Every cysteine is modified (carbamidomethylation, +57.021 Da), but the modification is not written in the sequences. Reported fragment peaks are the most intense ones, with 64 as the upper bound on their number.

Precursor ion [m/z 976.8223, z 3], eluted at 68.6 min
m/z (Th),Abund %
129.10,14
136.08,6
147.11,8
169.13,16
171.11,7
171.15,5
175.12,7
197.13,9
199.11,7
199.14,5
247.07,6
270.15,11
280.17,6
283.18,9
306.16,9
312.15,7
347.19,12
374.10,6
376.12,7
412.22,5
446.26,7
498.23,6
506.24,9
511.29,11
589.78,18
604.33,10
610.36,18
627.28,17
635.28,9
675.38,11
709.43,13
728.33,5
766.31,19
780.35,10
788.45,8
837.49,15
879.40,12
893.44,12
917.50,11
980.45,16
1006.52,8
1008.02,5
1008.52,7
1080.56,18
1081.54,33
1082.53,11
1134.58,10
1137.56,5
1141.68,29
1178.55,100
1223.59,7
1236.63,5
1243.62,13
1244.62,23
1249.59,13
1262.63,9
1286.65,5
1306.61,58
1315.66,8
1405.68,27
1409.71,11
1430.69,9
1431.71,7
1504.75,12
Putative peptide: VSTPVN(deam)WEPGKEVVVGAPTTLMEAEMR, probability 80%; VSTPVNWEPGKEVVVGAPTTLMEAEMR as its M+1 isotope, probability 5%
A deamidated peptide is hard to tell from a heavier isotope of the unmodified one.
Ions assigned, assuming the first:
175.12: y1
306.16: y2
506.24: y4
635.28: y5
879.40: y7
980.45: y8
1178.55: y10
589.78: y10^2
1249.59: y11
1306.61: y12
1405.68: y13
1504.75: y14
1008.02: y19^2
270.15: b3-H2O
283.18: int. PGK
312.15: int. PVN(deam)
412.22: int. EPGK
498.23: int. PVN(deam)W
511.29: int. PGKEV
610.36: int. PGKEVV
627.28: int. PVN(deam)WE
1008.52: y19^2 M+1

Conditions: Sample conditions: organism: Metallosphaera javensis; material: whole cells; treatment: none (host monoculture). The protein sample was treated with trypsin for digestion. Mass spectrometer: Orbitrap Exploris 480. Fragmentation method: HCD.